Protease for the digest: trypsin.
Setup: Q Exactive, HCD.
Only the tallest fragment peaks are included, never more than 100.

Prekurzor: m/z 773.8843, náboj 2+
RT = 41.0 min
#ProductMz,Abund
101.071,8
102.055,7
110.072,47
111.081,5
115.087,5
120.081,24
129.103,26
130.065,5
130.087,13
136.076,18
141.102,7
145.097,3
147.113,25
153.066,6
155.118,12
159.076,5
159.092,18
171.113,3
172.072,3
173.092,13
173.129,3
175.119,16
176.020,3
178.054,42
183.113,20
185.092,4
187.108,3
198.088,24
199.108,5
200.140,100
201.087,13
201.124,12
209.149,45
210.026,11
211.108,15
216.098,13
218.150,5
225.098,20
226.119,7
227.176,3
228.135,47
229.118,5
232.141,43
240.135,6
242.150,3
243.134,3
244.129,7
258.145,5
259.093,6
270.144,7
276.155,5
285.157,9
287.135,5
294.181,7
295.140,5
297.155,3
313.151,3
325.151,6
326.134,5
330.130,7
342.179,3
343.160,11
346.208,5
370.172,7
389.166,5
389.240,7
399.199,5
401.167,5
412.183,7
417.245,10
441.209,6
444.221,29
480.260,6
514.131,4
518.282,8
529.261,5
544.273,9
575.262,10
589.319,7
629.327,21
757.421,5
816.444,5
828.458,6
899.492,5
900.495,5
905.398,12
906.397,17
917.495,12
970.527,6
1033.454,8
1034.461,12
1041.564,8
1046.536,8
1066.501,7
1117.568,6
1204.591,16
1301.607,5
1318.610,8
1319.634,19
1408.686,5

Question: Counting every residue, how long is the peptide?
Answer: Residue count: 14.

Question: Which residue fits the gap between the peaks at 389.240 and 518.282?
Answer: The gap equals 129.042 and corresponds to glutamate (E), which has a residue mass of 129.043.

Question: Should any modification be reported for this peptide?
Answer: Nope.

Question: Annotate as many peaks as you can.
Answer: 147.113 [y1 +K], 276.155 [y2 +E], 389.240 [y3 +L], 518.282 [y4 +E], 589.319 [y5 +A], 816.444 [y7 +NL], 917.495 [y8 +T], 1046.536 [y9 +E], 1117.568 [y10 +A], 1319.634 [y12 +DS], 228.135 [b2 +NL], 343.160 [b3 +D], 129.103 [y1-H2O], 130.087 [y1-NH3], 258.145 [y2-H2O], 211.108 [b2-NH3], 325.151 [b3-H2O], 326.134 [b3-NH3], 412.183 [b4-H2O], 200.140 [a2], 389.166 [int SAET], 102.055 [E immonium]

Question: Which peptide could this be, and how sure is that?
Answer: NLDSAETNLAELEK
Estimated confidence: 0.99

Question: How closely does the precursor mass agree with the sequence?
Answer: Error in ppm: +1.2 (calculated m/z 773.8834).

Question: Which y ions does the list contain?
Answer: y1, y2, y3, y4, y5, y7, y8, y9, y10 and y12.

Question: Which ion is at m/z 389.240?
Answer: Identity of m/z 389.240: y3 - the last 3 residues (LEK), charge 1+.